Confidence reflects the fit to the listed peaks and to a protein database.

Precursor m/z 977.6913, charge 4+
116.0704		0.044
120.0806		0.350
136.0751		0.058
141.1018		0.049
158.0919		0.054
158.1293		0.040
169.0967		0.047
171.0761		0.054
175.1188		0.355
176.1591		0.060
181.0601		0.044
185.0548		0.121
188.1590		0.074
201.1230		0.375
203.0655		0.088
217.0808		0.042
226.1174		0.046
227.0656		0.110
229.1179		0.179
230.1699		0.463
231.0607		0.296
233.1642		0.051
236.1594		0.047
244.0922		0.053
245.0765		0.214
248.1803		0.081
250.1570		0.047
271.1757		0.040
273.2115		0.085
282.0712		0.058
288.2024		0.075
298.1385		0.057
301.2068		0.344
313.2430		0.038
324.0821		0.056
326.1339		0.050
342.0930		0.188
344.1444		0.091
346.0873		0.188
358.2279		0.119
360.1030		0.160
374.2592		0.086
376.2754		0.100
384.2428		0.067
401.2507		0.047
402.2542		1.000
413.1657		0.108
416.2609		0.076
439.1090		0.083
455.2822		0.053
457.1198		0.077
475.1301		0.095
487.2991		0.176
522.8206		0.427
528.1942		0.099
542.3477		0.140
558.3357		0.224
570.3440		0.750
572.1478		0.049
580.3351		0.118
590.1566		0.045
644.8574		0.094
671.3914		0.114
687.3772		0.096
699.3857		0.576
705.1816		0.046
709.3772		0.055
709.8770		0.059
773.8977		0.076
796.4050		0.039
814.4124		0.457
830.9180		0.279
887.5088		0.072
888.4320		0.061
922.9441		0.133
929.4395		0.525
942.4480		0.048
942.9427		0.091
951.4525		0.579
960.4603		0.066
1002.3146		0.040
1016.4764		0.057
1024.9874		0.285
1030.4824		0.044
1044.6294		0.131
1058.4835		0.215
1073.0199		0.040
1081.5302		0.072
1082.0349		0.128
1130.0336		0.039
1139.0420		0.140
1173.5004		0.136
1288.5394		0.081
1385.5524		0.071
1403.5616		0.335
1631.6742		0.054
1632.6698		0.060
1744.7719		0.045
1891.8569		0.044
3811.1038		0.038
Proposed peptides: {"[TMT6plex]-PATPAEDDEDDDIDLFGSDNEEEDK[TMT6plex]EAAQLR": 0.65, "[TMT6plex]-APTPAEDDEDDDIDLFGSDNEEEDK[TMT6plex]EAAQLR": 0.15, "[TMT6plex]-PATAPEDDEDDDIDLFGSDNEEEDK[TMT6plex]EAAQLR": 0.05}
These differ by one swap of neighbours.
Assignments for the leading candidate: 175.1188 [y1], 288.2024 [y2], 416.2609 [y3], 487.2991 [y4], 558.3357 [y5], 687.3772 [y6], 1044.6294 [y7], 522.8206 [y7²⁺], 580.3351 [y8²⁺], 644.8574 [y9²⁺], 709.3772 [y10²⁺], 773.8977 [y11²⁺], 830.9180 [y12²⁺], 888.4320 [y13²⁺], 960.4603 [y15²⁺], 158.0919 [y1-NH3], 271.1757 [y2-NH3], 922.9441 [y14-H2O²⁺], 951.4525 [y15-H2O²⁺], 1024.9874 [y16-H2O²⁺], 1081.5302 [y17-H2O²⁺], 1139.0420 [y18-H2O²⁺], 298.1385 [PAE internal], 342.0930 [EDD-H2O internal], 344.1444 [DDI internal], 346.0873 [DDD internal], 360.1030 [EDD internal], 413.1657 [PAED internal], 475.1301 [DDED internal], 528.1942 [PAEDD internal], 120.0806 [F immonium], 230.1699 [intact tag], 709.8770 [y10²⁺ isotope], 1082.0349 [y17-H2O²⁺ isotope]

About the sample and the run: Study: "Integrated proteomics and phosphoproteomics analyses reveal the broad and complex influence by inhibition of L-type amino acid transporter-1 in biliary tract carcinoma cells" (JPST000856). The sample is from Homo sapiens. Sample conditions: strain: KKU-213; material: biliary tract cancer cells; extract: IMAC phosphopeptide enrichment. Protein cleavage by trypsin. Instrument: Q Exactive.